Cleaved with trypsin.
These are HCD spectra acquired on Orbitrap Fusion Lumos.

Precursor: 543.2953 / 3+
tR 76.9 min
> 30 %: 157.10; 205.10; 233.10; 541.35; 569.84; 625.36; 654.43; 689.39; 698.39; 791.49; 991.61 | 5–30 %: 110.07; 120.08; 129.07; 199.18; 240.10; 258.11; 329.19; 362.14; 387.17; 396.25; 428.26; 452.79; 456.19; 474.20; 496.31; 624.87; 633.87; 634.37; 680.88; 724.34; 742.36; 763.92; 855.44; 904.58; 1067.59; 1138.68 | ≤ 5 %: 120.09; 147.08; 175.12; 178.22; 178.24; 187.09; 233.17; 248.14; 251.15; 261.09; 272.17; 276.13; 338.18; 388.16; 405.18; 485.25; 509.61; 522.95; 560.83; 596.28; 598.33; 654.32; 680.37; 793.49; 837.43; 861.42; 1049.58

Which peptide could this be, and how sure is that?
TMEQFSIHIIVGPR (prob. 99%)

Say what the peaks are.
175.12 is y1 | 272.17 is y2 | 329.19 is y3 | 428.26 is y4 | 541.35 is y5 | 654.43 is y6 | 791.49 is y7 | 396.25 is y7^2 | 904.58 is y8 | 452.79 is y8^2 | 991.61 is y9 | 496.31 is y9^2 | 1138.68 is y10 | 569.84 is y10^2 | 633.87 is y11^2 | 698.39 is y12^2 | 763.92 is y13^2 | 233.10 is b2 | 362.14 is b3 | 560.83 is y10-H2O^2 | 624.87 is y11-H2O^2 | 625.36 is y11-NH3^2 | 689.39 is y12-H2O^2 | 205.10 is a2 | 157.10 is internal VG | 240.10 is internal EQ-H2O | 248.14 is internal QF-CO | 251.15 is internal IH | 258.11 is internal EQ | 261.09 is internal ME | 276.13 is internal QF | 338.18 is internal SIH | 405.18 is internal EQF | 485.25 is internal FSIH | 110.07 is imm. H | 120.08 is imm. F | 634.37 is y11^2 iso1

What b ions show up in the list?
b2 and b3.

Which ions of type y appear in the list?
y1, y2, y3, y4, y5, y6, y7, y8, y9, y10, y11, y12 and y13.

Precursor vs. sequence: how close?
From the calculated m/z, 543.2923, an error of +5.4 ppm follows.

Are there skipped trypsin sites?
No missed sites.